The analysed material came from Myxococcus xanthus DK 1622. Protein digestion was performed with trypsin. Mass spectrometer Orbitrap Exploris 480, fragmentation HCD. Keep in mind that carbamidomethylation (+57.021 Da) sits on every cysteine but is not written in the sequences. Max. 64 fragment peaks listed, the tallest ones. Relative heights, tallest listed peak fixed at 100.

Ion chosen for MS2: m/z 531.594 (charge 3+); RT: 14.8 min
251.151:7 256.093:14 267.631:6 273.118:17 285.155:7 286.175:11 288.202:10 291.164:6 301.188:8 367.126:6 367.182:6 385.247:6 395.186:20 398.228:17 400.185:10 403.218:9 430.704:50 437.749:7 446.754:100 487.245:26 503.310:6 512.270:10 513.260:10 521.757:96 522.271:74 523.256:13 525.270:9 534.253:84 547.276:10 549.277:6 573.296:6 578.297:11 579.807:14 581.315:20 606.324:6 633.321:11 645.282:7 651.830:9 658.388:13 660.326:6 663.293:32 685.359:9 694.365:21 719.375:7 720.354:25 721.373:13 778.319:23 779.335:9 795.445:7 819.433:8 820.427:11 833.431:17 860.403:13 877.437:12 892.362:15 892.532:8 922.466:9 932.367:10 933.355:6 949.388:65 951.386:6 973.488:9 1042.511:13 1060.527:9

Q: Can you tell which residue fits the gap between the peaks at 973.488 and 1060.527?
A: The gap is 87.039, which matches serine (S), residue mass 87.032.

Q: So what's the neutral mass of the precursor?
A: The value is 1591.760 Da, the product of (m/z − 1.00728) and 3.

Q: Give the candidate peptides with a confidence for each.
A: HLGHQSEALSIEQGS
Reliability: firm
Other contenders: none in contention

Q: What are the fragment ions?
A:
251.151: b2
573.296: b5
660.326: b6
395.186: b7^2+
860.403: b8
430.704: b8^2+
973.488: b9
487.245: b9^2+
1060.527: b10
651.830: b12^2+
273.118: y3-H2O
663.293: y13-NH3^2+
1042.511: b10-H2O
521.757: b10-H2O^2+
578.297: b11-H2O^2+
385.247: int. ALSI

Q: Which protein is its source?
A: Rhs element Vgr family protein (MXAN_4800, Q1D312), residues 330 to 344.

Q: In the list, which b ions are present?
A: b2, b5, b6, b7, b8, b9, b10 and b12.